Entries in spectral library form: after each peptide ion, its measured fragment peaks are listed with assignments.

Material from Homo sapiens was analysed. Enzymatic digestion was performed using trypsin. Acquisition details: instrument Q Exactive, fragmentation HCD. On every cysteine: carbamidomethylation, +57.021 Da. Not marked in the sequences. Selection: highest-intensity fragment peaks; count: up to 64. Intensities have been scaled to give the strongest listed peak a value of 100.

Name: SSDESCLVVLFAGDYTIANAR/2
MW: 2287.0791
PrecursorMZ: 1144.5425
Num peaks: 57
158.09 5 y1-NH3
175.12 38 y1
183.15 5
201.12 12
212.10 5
223.11 6
226.12 11
243.86 6
245.08 9 internal DE
248.07 8 internal SC
254.33 5
261.16 6 internal LF
272.17 20
274.12 8 internal CL
288.20 6
332.11 9 internal SDE
332.20 6 internal LFA
360.20 6 y3
361.15 8 internal SCL
369.22 7
373.19 7 internal CLV
419.14 7 b4
431.24 11 y4
460.22 9 internal SCLV
488.15 5 b5-H2O
496.34 5
506.18 7 b5
571.25 9
635.31 6
648.19 9 b6-H2O
682.87 6
704.30 6
742.30 6
761.28 9 b7-H2O
779.28 8 b7
808.43 76 y7
833.47 7
850.37 7
860.34 6 b8-H2O
863.92 7
878.36 21 b8
923.45 13 y8
977.42 7 b9
980.48 62 y9
1051.51 62 y10
1066.55 7
1092.11 7
1100.62 6
1161.60 9
1162.59 8
1198.58 95 y11
1311.66 98 y12
1410.74 100 y13
1509.81 51 y14
1622.89 7 y15
1623.90 9 y15 13C
1630.33 6
Estimated probability: 0.90